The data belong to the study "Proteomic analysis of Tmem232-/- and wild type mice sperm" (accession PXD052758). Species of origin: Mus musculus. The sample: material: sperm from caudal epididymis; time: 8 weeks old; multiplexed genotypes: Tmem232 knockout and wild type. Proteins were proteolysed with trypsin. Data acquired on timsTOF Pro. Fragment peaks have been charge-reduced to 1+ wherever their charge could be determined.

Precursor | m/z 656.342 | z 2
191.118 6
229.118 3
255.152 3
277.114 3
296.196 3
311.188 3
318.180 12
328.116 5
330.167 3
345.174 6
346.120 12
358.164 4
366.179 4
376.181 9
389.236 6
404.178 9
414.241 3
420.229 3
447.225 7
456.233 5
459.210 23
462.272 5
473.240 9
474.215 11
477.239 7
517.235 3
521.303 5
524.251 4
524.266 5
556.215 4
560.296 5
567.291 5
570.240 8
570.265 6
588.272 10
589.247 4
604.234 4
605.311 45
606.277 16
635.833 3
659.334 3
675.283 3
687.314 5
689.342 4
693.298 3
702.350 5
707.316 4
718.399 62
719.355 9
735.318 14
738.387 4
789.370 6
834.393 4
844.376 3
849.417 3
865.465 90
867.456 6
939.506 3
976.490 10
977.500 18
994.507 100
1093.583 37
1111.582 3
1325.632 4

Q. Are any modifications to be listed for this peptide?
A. No, none.

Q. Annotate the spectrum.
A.
y3: 389.236
y5: 605.311
y6: 718.399
y7: 865.465
y8: 994.507
y9: 1093.583
b3: 318.180
b4: 447.225
y8-H2O: 976.490
a2: 191.118
internal VE: 229.118
internal LTD: 330.167
internal LTDE: 459.210

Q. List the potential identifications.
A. AFVEFLTDEIK - 99%

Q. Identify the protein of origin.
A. Complement component 1 Q subcomponent-binding protein, mitochondrial (C1qbp, O35658), residues 78 to 88.